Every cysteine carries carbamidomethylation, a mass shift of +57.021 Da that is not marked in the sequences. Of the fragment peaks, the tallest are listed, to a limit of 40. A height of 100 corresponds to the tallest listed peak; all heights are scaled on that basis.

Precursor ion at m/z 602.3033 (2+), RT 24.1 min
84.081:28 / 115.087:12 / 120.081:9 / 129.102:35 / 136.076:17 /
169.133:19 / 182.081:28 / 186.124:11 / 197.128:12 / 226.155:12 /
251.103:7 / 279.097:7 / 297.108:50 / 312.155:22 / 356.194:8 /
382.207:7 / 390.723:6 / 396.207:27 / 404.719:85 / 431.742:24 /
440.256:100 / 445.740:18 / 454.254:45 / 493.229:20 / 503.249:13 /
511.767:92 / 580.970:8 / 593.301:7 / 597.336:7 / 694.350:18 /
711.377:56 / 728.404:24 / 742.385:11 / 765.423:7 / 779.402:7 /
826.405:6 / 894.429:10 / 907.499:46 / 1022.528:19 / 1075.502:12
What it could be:
1. KPKNENPVDY: almost certain, 99%
PTMs: none
Elemental formula: C53H82N14O18
Calculated monoisotopic mass: 1202.5932 Da
Error: -0.9 ppm
Intensity explained: 70%
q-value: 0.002
Source protein: Interleukin enhancer-binding factor 3 (ILF3, Q12906)
Termini: one end was not made by the enzyme
Order taken from the database: K3-E5
Peak assignments:
84.081:28 "imm(K-NH3)" / 115.087:12 "n/a" / 120.081:9 "n/a" / 129.102:35 "n/a" / 136.076:17 "imm(Y)" /
169.133:19 "internal PV-CO" / 182.081:28 "y1+" / 186.124:11 "n/a" / 197.128:12 "internal PV" / 226.155:12 "b2+" /
251.103:7 "n/a" / 279.097:7 "y2-H2O+" / 297.108:50 "y2+" / 312.155:22 "internal PVD" / 356.194:8 "b6++" /
382.207:7 "n/a" / 390.723:6 "n/a" / 396.207:27 "b7-NH3++" / 404.719:85 "b7++" / 431.742:24 "n/a" /
440.256:100 "n/a" / 445.740:18 "b8-NH3++" / 454.254:45 "b8++" / 493.229:20 "y4+" / 503.249:13 "b9-NH3++" /
511.767:92 "b9++" / 580.970:8 "n/a" / 593.301:7 "precursor-H2O++" / 597.336:7 "b5+" / 694.350:18 "b6-NH3+" /
711.377:56 "b6+" / 728.404:24 "n/a" / 742.385:11 "n/a" / 765.423:7 "n/a" / 779.402:7 "n/a" /
826.405:6 "n/a" / 894.429:10 "n/a" / 907.499:46 "b8+" / 1022.528:19 "b9+" / 1075.502:12 "y9+"

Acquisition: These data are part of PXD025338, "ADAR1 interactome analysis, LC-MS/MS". The sample was prepared from Homo sapiens. Recorded for this sample: strain: HEK-293T; material: cells. Proteins were cut into peptides with trypsin. Tandem mass spectra were obtained on Q Exactive by means of HCD fragmentation.